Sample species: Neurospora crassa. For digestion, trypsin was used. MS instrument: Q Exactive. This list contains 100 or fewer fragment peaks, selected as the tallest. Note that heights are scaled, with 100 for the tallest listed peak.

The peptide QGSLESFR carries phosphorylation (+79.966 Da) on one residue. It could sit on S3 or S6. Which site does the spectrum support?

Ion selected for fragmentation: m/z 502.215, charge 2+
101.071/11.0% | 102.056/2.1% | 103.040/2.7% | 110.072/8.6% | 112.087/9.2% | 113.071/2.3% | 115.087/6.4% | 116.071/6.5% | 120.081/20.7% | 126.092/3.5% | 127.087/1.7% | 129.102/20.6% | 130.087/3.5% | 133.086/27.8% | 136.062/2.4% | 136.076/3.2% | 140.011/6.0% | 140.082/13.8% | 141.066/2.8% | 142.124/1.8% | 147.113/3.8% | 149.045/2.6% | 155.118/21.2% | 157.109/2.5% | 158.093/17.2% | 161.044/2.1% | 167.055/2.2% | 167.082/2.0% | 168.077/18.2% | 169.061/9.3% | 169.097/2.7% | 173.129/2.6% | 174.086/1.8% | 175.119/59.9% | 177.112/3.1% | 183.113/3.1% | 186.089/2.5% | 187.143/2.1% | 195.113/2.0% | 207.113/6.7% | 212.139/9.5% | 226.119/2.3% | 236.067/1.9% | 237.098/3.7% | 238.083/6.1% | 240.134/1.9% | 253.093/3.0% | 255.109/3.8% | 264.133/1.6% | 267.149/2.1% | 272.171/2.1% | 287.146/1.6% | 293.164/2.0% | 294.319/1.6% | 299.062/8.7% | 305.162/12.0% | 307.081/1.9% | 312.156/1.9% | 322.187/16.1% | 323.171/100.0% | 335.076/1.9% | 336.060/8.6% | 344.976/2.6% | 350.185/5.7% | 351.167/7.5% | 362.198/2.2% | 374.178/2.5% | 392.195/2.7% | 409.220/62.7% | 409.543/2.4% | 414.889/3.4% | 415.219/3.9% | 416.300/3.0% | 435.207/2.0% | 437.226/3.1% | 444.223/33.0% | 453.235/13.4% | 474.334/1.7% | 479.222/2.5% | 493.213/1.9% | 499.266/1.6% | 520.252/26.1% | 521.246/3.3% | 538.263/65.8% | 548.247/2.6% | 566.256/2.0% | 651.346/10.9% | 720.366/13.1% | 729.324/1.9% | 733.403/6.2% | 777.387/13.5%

Fits S3, not S6: y3 at 409.220, y4 at 538.263 and y5 at 651.346. The site is S3: QGS[+79.9663]LESFR.

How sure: confident, 99%
Fragment matches: 101.071 [a1] | 102.056 [Imm-E] | 112.087 [Imm-R-NH3] | 120.081 [Imm-F] | 157.109 [y1-H2O] | 158.093 [a2] | 168.077 [b2-H2O] | 169.061 [b2-NH3] | 175.119 [y1] | 186.089 [b2] | 255.109 [b3-H3PO4] | 305.162 [y2-NH3] | 322.187 [y2] | 335.076 [b3-H2O] | 336.060 [b3-NH3] | 392.195 [y3-NH3] | 409.220 [y3] | 493.213 [p-H2O++] | 520.252 [y4-H2O] | 538.263 [y4] | 651.346 [y5] | 720.366 [y6-H3PO4] | 777.387 [y7-H3PO4]